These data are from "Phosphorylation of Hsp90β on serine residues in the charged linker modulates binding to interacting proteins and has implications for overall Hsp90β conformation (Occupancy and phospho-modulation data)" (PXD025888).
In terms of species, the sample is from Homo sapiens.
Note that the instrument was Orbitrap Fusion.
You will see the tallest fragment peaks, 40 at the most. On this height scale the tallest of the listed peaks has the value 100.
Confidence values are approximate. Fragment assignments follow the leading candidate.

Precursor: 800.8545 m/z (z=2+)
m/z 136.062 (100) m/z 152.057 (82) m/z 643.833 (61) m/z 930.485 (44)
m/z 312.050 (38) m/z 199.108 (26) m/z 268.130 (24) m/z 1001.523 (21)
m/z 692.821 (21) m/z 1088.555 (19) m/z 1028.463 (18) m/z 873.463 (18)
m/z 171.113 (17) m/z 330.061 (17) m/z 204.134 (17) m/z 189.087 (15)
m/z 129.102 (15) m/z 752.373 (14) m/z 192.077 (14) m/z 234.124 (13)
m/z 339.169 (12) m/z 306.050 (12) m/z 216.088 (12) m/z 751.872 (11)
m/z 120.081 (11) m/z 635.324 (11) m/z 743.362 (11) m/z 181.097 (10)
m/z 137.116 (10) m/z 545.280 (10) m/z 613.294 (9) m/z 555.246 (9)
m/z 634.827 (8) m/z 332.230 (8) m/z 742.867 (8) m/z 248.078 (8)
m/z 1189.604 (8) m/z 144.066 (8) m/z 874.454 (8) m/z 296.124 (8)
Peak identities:
| m/z | ion |
|---|---|
| 643.833 | y13-H3PO4++ |
| 930.485 | y9-H3PO4 |
| 1001.523 | y10-H3PO4 |
| 692.821 | y13++ |
| 1088.555 | y11-H3PO4 |
| 1028.463 | y9 |
| 873.463 | y8-H3PO4 |
| 204.134 | y2 |
| 189.087 | a2 |
| 129.102 | y1-H2O |
| 752.373 | parent-H3PO4++ M+1 |
| 751.872 | parent-H3PO4++ |
| 120.081 | imm F |
| 743.362 | y14++ |
| 555.246 | b6-H2O |
| 332.230 | y3 |
| 1189.604 | y12-H3PO4 |
| 874.454 | y8-H3PO4 M+1 |
| 296.124 | b3-H2O |
Proposed sequence: DTPTSAGPNS[Phospho]FNKGK
ID confidence: 99%
Mods: phosphorylation on S10
Theoretical neutral mass: 1599.6930 Da
Mass error: +0.9 ppm
Share of listed intensity explained: 43%
Protein: PEST proteolytic signal-containing nuclear protein (PCNP, Q8WW12)
Position in protein: 138-152
Precursor neutral mass: 1599.694 Da